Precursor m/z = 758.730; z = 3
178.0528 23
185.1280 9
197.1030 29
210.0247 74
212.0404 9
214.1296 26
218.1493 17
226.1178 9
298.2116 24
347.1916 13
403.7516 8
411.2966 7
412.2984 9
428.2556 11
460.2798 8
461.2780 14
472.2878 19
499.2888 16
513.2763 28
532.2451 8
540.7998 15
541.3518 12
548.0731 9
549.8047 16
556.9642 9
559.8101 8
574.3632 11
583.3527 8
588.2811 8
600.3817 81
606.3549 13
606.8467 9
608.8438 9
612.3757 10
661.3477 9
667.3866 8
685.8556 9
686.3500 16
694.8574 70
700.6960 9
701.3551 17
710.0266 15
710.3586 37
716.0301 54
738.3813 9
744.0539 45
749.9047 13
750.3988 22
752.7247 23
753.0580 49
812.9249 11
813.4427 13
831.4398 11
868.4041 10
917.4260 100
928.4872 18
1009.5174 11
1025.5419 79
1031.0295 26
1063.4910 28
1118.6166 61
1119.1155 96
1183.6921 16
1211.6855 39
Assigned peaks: no assignments
Candidate: unknown
Precursor neutral mass: 2273.168 Da

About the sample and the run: The study's record names Homo sapiens and Mus musculus. Protein digestion was performed with trypsin. The instrument used was Q Exactive.